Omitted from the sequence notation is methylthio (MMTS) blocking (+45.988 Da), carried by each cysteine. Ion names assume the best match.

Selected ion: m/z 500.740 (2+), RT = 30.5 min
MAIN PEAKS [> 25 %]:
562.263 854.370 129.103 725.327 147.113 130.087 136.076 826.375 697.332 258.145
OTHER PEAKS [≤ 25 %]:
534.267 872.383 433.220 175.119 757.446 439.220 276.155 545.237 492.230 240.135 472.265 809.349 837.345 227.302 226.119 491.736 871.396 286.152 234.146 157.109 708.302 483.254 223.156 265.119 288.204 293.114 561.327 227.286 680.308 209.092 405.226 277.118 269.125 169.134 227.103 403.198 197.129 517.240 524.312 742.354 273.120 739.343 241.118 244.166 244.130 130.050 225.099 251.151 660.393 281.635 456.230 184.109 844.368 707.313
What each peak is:
y1-H2O 129.10
y1-NH3 130.09
imm. Y 136.08
y1 147.11
y2-H2O 258.15
int. EY-CO 265.12
b2-NH3 269.13
b4-NH3 2+ 273.12
y2 276.16
int. EF 277.12
b4 2+ 281.64
b2 286.15
int. EY 293.11
a3 405.23
b3 433.22
y3 439.22
precursor-H2O 2+ 491.74
precursor-NH3 2+ 492.23
a4 534.27
b4-NH3 545.24
b4 562.26
a5 697.33
b5-H2O 707.31
b5-NH3 708.30
b5 725.33
a6 826.38
b6-NH3 837.35
y6 844.37
b6 854.37
Possible peptides:
* REFEYEK - confident
Mods: none
Calculated mass: 999.4662 Da
Explained intensity: 82%
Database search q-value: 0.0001
Observed mass: 999.465 Da
Order taken from the database: none

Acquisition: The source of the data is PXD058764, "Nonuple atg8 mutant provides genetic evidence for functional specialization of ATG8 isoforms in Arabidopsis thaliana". Source species: Arabidopsis thaliana. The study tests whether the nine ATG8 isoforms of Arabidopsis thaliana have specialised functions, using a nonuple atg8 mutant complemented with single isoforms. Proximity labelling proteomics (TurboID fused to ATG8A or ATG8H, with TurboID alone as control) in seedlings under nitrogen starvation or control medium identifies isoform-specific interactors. Recorded for this sample: strain: Col-0; material: seedlings, 7-day-old; extract: streptavidin pull-down of biotinylated proteins, on-bead trypsin digest. The digestion used trypsin. Mass spectrometer: Orbitrap Exploris 480. Fragmentation method: HCD.